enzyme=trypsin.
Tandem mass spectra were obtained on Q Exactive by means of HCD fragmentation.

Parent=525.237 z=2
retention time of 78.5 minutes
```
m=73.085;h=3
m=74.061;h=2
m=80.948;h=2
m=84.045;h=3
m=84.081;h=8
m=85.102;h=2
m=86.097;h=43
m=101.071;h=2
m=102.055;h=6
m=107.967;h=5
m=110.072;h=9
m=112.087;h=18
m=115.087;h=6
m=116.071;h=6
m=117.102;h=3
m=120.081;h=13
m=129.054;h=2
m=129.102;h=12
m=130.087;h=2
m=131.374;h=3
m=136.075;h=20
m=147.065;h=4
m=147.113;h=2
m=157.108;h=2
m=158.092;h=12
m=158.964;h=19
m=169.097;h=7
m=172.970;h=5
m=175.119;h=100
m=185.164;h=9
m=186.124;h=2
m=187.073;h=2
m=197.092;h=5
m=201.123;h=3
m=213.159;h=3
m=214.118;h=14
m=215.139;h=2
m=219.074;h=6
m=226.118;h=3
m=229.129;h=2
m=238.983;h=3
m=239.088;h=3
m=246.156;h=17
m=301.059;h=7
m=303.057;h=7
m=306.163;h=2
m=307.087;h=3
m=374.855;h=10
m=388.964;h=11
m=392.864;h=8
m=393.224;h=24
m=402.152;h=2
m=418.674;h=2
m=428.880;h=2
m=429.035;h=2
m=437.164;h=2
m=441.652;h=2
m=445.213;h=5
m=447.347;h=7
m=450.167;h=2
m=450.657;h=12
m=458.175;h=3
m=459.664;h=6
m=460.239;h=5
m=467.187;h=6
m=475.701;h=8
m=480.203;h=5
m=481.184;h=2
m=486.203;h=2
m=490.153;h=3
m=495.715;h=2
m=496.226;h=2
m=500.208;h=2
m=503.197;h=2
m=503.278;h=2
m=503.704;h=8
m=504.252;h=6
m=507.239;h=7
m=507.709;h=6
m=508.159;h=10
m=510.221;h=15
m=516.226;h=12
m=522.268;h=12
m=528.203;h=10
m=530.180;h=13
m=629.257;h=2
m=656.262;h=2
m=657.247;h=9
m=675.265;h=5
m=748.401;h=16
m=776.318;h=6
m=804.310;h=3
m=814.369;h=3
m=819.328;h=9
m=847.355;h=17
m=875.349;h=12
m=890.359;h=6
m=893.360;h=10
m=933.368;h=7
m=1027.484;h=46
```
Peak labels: 175.119 = y1 +R; 246.156 = y2 +A; 393.224 = y3 +F; 522.268 = y4 +E; 475.701 = y7^2 +NYE(na); 214.118 = b2 +VN; 528.203 = b4 +YE(na); 657.247 = b5 +E; 804.310 = b6 +F; 875.349 = b7 +A; 157.108 = y1-H2O; 158.092 = y1-NH3; 229.129 = y2-NH3; 504.252 = y4-H2O; 656.262 = y5-NH3; 819.328 = y6-NH3; 933.368 = y7-NH3; 467.187 = y7-NH3^2; 197.092 = b2-NH3; 186.124 = a2; 500.208 = a4; 629.257 = a5; 776.318 = a6; 847.355 = a7; 516.226 = p-H2O^2; 84.045 = Imm-E-H2O; 102.055 = Imm-E; 112.087 = Imm-R-NH3; 120.081 = Imm-F; 136.075 = Imm-Y
Peptide matches: {"VNYEEFAR + a sodium ion in place of a proton (+21.982 Da) (site open)": "probable, 90%"}